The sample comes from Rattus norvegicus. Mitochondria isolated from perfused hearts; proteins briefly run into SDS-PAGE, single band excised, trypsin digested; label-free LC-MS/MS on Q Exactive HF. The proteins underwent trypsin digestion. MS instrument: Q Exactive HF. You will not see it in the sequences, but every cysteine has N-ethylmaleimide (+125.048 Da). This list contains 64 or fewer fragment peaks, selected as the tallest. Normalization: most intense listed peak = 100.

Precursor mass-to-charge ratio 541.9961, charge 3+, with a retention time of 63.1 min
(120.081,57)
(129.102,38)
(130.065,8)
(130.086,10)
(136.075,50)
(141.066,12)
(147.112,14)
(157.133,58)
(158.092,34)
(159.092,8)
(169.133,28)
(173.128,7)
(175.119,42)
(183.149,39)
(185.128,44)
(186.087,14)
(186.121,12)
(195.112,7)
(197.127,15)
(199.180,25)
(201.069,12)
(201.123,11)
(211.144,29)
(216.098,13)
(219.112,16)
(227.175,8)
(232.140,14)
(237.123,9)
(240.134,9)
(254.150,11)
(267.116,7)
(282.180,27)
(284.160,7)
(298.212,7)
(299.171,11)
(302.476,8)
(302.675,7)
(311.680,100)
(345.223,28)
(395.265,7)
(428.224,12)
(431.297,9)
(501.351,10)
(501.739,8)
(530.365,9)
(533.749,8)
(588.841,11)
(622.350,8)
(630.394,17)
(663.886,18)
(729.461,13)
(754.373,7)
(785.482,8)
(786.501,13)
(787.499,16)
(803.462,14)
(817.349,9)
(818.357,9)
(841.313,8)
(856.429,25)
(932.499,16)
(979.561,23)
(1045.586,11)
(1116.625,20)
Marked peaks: 129.102 [y1-H2O]; 130.086 [y1-NH3]; 147.112 [y1]; 157.133 [a2]; 185.128 [b2]; 282.180 [internal PLA]; 298.212 [b3]; 395.265 [b4]; 431.297 [y4]; 530.365 [y5]; 663.886 [y13²⁺]; 803.462 [y8]; 932.499 [y9]; 1045.586 [y10]; 1116.625 [y11]
What it could be:
1. ALIPLALEGTDVGKVK [99%]
Elemental formula: C74H130N18O22 | Calculated mass: 1622.9607 Da | Mass error: +3.5 ppm | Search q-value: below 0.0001 | Precursor neutral mass: 1622.966 Da
Apparently also in the isolation window: QGIFPVSYVEVVKR (3+), giving 175.119 [y1]; 186.087 [b2]; 299.171 [b3]; 501.351 [y4]; 630.394 [y5]; 729.461 [y6]; 979.561 [y8]